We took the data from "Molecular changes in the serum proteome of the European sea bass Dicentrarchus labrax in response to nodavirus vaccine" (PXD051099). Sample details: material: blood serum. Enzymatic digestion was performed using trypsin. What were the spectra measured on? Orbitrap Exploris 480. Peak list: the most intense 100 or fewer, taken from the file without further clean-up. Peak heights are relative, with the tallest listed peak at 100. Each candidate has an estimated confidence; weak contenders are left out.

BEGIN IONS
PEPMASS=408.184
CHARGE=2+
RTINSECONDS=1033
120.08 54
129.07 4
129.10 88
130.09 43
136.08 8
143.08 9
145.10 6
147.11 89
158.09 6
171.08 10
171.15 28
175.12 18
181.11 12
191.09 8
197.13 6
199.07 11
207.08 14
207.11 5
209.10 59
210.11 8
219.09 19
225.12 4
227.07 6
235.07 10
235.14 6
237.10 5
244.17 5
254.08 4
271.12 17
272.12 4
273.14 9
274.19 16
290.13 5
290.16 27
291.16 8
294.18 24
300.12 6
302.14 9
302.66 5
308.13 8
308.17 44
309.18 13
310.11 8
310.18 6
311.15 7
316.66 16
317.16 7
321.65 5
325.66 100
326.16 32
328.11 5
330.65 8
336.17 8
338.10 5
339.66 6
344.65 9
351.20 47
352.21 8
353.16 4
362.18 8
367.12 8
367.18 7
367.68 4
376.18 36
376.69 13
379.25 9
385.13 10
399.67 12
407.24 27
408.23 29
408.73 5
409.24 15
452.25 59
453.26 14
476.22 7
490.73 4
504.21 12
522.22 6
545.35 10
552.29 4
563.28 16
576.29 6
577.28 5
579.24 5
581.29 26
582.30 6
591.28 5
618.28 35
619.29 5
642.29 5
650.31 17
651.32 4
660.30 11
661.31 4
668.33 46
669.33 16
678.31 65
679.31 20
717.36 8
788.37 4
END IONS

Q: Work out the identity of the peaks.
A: y1 147.11, y2 294.18, y3 351.20, y4 452.25, y5 581.29, y6 668.33, b2 235.07, y1-18 129.10, y1-17 130.09, y5-18 563.28, y6-18 650.31, y6-18^2+ 325.66, b2-64 171.08, b3-64 300.12, a2 207.08, prec-64^2+ 376.18, prec-17^2+ 399.67, immonium F 120.08, y6-18^2+ isotope 326.16, y3 isotope 352.21, prec-64^2+ isotope 376.69, y4 isotope 453.26, y5 isotope 582.30, y6-18 isotope 651.32, y6 isotope 669.33

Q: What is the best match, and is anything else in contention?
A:
1. M[+15.9949]SETGFK (near certain, 99%)

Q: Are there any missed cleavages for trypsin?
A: There are none.

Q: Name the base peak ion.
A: At m/z 325.66: y6-18^2+, corresponding to the last 6 residues (SETGFK), charge 2+ after loss of water.